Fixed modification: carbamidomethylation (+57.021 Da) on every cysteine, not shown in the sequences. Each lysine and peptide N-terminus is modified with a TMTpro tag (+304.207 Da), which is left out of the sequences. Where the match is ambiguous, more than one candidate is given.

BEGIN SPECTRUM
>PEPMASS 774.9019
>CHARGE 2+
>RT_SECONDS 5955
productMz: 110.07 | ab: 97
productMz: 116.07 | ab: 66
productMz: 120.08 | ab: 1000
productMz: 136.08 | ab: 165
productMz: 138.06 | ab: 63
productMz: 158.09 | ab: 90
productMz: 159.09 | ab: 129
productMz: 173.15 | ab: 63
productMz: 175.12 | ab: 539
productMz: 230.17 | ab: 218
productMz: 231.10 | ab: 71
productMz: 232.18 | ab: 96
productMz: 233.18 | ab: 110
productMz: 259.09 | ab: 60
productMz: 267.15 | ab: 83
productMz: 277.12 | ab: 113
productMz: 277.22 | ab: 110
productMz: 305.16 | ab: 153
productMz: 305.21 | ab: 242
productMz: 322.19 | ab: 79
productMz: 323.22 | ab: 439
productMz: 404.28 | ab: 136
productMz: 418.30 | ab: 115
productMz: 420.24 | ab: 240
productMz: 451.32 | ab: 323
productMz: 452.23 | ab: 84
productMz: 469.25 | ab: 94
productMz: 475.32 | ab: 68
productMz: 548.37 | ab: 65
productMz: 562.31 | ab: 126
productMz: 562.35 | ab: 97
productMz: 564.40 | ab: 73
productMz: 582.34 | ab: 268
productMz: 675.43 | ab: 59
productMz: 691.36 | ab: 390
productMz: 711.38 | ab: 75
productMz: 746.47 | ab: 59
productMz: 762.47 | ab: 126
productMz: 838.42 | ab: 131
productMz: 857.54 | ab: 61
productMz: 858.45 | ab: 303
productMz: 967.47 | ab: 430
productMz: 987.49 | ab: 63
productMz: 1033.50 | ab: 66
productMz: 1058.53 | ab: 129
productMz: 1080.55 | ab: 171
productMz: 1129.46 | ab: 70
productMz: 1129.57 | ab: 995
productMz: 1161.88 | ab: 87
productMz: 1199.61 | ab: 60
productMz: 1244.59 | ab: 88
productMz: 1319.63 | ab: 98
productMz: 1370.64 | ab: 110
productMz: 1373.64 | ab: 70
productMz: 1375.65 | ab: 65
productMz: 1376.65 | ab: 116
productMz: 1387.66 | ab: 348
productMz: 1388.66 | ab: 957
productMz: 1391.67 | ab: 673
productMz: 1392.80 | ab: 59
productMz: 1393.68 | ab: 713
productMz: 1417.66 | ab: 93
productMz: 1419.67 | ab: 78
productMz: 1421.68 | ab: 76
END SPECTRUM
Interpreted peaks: y1 +R 175.12 | y2 +F 322.19 | y3 +F 469.25 | y4 +L 582.34 | y5 +E 711.38 | y6 +F 858.45 | y7 +E 987.49 | y8 +A 1058.53 | y9 +A 1129.57 | b1 +D 420.24 | b3 +AA 562.31 | b4 +E 691.36 | b5 +F 838.42 | b6 +E 967.47 | b7 +L 1080.55 | y1-NH3 158.09 | y2-NH3 305.16 | y3-NH3 452.23 | int EF 277.12 | imm(F) 120.08 | cleaved tag 305.21
Interpretation: DAAEFELFFR (99%)
PTMs: only the fixed ones | Error: -3.4 ppm | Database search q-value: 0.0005 | Neutral mass: 1547.789 Da

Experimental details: The sample under study is from Homo sapiens. The protein sample was treated with trypsin for digestion. The peptide ions were fragmented by HCD; the mass spectrometer was Orbitrap Exploris 480.